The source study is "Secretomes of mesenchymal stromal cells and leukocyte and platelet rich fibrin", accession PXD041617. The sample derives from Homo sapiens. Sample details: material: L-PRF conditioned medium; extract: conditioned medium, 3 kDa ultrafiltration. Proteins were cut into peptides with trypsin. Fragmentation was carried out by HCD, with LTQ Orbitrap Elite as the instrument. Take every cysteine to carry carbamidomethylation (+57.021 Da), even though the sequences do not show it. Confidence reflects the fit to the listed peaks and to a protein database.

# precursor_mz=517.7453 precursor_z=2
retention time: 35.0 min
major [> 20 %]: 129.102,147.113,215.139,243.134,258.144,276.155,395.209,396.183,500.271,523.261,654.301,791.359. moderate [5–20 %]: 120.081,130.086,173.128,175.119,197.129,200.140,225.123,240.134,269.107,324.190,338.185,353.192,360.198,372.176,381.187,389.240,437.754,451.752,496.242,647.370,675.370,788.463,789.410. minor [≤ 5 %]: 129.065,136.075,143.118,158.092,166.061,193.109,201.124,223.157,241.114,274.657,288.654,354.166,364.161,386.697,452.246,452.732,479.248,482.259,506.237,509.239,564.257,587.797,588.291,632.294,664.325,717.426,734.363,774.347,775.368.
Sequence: (carb)-SLHMYANR
ID confidence: 75%
Precursor neutral mass: 1033.476 Da
Assigned peaks: immonium Y at 136.075, y1-NH3 at 158.092, y1 at 175.119, a3 at 353.192, y3 at 360.198, b3 at 381.187, y6++ at 396.183, y4-NH3 at 506.237, y4 at 523.261, y5 at 654.301, y6 at 791.359